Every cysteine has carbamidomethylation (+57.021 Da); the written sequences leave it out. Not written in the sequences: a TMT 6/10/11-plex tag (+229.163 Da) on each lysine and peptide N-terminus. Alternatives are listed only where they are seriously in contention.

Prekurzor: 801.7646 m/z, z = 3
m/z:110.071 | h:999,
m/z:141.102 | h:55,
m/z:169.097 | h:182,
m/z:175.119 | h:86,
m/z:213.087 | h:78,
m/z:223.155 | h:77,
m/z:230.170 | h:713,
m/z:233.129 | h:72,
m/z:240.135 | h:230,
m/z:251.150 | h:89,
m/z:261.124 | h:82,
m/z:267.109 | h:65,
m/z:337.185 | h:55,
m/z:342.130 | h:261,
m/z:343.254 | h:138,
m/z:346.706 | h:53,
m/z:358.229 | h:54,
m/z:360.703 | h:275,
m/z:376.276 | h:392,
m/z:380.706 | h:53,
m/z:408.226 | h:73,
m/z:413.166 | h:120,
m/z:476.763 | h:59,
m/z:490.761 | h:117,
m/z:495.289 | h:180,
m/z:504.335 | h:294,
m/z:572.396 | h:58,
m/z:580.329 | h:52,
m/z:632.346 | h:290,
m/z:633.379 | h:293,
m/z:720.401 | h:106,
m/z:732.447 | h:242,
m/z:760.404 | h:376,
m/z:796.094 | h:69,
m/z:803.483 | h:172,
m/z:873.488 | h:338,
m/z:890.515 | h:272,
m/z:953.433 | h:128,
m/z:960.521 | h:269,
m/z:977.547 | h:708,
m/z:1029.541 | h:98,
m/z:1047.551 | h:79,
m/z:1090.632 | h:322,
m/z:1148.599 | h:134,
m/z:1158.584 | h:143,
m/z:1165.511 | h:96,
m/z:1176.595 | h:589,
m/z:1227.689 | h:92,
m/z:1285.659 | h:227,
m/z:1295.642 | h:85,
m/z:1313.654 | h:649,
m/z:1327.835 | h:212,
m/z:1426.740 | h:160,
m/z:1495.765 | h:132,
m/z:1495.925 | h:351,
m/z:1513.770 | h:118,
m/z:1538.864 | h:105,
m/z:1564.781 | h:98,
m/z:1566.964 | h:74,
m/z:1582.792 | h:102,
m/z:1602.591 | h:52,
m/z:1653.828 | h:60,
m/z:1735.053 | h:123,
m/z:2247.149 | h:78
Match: ISSDQLSSEHLSSAVEQK, near certain
Formula: C96[13C]8H173N25[15N]2O37
Calculated monoisotopic mass: 2402.2695 Da
Share of listed intensity explained: 71%
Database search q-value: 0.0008
Source protein: von Willebrand factor A domain-containing protein 8 (VWA8, A3KMH1)
Residues: 1335-1352
Order taken from the database: S2-D4
Fragment assignments: 376.276 = y1 +K, 504.335 = y2 +Q, 633.379 = y3 +E, 732.447 = y4 +V, 803.483 = y5 +A, 890.515 = y6 +S, 977.547 = y7 +S, 1090.632 = y8 +L, 1227.689 = y9 +H, 343.254 = b1 +I, 632.346 = b4 +SSD, 760.404 = b5 +Q, 873.488 = b6 +L, 960.521 = b7 +S, 1047.551 = b8 +S, 1176.595 = b9 +E, 1313.654 = b10 +H, 1426.740 = b11 +L, 1513.770 = b12 +S, 1029.541 = b8-H2O, 1158.584 = b9-H2O, 1295.642 = b10-H2O, 1495.765 = b12-H2O, 1582.792 = b13-H2O, 1653.828 = b14-H2O, 1148.599 = a9, 1285.659 = a10, 796.094 = p-NH3+++, 223.155 = int(HL-CO), 251.150 = int(HL), 267.109 = int(EH), 110.071 = imm(H), 230.170 = cleaved tag

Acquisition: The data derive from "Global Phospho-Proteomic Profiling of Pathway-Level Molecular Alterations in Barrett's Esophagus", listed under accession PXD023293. The biological material was derived from Homo sapiens. Enzymatic digestion was performed using trypsin. For these measurements the instrument was Q Exactive HF-X. The software merged each recognised isotope cluster into one peak at charge 1.